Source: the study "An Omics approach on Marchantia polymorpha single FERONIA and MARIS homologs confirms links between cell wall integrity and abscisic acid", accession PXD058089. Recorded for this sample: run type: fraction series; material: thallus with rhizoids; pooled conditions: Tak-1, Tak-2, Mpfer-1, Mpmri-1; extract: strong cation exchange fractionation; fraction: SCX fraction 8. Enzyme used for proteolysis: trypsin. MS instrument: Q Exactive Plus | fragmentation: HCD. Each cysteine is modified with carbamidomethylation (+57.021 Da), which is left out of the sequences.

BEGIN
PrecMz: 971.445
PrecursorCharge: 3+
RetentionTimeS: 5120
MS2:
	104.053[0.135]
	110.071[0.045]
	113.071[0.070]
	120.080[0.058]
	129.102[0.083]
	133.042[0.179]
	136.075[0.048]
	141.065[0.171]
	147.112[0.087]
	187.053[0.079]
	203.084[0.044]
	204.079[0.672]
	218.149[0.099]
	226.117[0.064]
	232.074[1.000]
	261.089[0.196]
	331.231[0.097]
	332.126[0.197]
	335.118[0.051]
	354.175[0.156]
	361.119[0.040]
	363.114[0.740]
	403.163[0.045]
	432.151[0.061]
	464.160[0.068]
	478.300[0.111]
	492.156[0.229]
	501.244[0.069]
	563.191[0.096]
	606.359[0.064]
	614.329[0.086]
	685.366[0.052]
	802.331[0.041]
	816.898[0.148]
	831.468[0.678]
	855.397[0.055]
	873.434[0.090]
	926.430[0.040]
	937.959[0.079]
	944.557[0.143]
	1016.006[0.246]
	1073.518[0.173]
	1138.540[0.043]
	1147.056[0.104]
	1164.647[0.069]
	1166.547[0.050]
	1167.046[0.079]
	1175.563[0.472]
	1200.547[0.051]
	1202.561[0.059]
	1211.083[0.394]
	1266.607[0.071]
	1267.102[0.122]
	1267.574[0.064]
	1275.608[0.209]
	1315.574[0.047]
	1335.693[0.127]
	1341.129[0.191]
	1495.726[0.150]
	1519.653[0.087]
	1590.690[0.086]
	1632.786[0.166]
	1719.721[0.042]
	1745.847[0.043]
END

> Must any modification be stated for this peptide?
No, there is none to report.

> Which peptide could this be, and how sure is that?
CAMEAGFDGVEIHCGNGYLPQQFLAK
Certainty: confident
Next best: none in contention

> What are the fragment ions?
104.053 -> M immonium, 110.071 -> H immonium, 120.080 -> F immonium, 129.102 -> y1-H2O, 133.042 -> a1, 136.075 -> Y immonium, 147.112 -> y1, 203.084 -> int(AM), 204.079 -> a2, 218.149 -> y2, 226.117 -> int(PQ), 232.074 -> b2, 261.089 -> int(ME), 331.231 -> y3, 332.126 -> int(AME), 335.118 -> a3, 354.175 -> int(PQQ), 363.114 -> b3, 403.163 -> int(AMEA), 464.160 -> a4, 478.300 -> y4, 492.156 -> b4, 501.244 -> int(PQQF), 563.191 -> b5, 606.359 -> y5, 614.329 -> int(PQQFL), 685.366 -> int(PQQFLA), 816.898 -> y14 2+, 831.468 -> y7, 873.434 -> y15 2+, 937.959 -> y16 2+, 944.557 -> y8, 1016.006 -> y18 2+, 1073.518 -> y19 2+, 1138.540 -> y20-NH3 2+, 1147.056 -> y20 2+, 1164.647 -> y10, 1166.547 -> y21-H2O 2+, 1167.046 -> y21-NH3 2+, 1175.563 -> y21 2+, 1202.561 -> y22-NH3 2+, 1211.083 -> y22 2+, 1266.607 -> y23-H2O 2+, 1267.102 -> y23-NH3 2+, 1275.608 -> y23 2+, 1335.693 -> y12, 1341.129 -> y24 2+, 1495.726 -> y13, 1632.786 -> y14